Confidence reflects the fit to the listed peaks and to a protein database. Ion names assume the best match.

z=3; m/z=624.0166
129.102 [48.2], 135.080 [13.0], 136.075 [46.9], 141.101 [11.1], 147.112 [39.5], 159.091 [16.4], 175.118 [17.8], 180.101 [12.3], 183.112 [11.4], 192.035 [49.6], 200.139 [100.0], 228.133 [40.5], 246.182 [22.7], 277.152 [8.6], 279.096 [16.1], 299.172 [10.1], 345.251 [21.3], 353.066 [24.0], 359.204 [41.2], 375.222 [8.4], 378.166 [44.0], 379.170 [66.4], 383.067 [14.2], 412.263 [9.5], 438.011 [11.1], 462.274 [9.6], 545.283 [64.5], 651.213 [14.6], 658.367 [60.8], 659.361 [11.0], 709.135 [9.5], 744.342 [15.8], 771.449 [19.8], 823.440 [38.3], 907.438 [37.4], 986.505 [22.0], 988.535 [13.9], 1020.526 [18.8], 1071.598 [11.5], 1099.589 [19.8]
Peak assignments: {"545.283": "y4", "658.367": "y5", "129.102": "a2", "136.075": "Y immonium", "359.204": "y3", "823.440": "b8", "986.505": "b9", "771.449": "y6", "1099.589": "b10", "175.118": "y1", "159.091": "W immonium", "1071.598": "a10", "412.263": "b4"}
Likeliest peptide: GVVRPNAEYLLLWPSR
Est. probability: 0.99
Modified residues: none
Calculated monoisotopic mass: 1869.0261 Da
Intensity explained: 39%
Bond coverage: 8 of 15
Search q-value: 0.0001
Organism: Toxoplasma gondii
Precursor neutral mass: 1869.028 Da

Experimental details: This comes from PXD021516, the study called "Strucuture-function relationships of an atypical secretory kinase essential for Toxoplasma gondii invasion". The sample was taken from Toxoplasma gondii GT1. Toxoplasma gondii tachyzoites with the rhoptry kinase RON13 knocked down were compared with parental parasites. RON4 was immunoprecipitated and analysed by mass spectrometry to study the RON complex. The study aims to show how RON13 affects phosphorylation and invasion. Digestion enzyme: trypsin. Source instrument: Q Exactive Plus.